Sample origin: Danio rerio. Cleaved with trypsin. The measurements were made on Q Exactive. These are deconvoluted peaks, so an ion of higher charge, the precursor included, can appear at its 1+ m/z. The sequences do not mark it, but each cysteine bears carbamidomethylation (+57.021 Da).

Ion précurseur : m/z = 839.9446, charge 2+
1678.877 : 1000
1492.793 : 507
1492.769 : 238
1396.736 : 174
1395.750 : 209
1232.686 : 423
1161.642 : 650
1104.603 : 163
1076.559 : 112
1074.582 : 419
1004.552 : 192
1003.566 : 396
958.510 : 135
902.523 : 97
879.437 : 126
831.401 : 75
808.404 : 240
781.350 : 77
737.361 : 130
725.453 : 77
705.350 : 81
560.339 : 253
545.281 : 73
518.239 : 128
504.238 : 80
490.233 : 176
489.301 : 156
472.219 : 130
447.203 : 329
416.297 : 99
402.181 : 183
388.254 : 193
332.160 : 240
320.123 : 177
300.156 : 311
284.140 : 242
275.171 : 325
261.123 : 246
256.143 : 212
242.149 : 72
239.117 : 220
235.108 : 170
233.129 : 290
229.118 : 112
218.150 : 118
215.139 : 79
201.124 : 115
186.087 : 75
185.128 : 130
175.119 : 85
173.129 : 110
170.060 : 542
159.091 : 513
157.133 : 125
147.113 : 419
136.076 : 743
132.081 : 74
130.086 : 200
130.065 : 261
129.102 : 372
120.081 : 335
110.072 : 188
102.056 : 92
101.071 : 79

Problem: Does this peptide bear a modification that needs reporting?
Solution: No, none.

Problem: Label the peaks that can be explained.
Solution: 147.113: y1; 218.150: y2; 275.171: y3; 388.254: y4; 560.339: y6; 902.523: y9; 1003.566: y10; 1161.642: y12; 1232.686: y13; 1395.750: y14; 1492.793: y15; 284.140: b2; 447.203: b3; 518.239: b4; 129.102: y1-18; 130.086: y1-17; 201.124: y2-17; 256.143: a2; 1678.877: precursor; 157.133: internal AL-28; 185.128: internal AL; 215.139: internal TI; 233.129: internal PY-28; 235.108: internal YA; 242.149: internal ALG; 261.123: internal PY; 332.160: internal PYA; 101.071: imm(Q); 136.076: imm(Y); 159.091: imm(W)

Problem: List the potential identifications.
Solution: WPYAGTTQTITALGAK
Confidence in the match: confident

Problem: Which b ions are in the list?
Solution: b2, b3 and b4.

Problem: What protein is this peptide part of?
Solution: Glutamine amidotransferase-like class 1 domain-containing protein 3, mitochondrial (gatd3, F1QCN0), residues 198 to 213.

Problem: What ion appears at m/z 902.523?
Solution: m/z 902.523 is assigned as y9, that is, the last 9 residues (QTITALGAK), charge 1+.

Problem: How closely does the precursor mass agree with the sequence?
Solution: The mass error is +1.2 ppm, as the calculated m/z is 839.9436.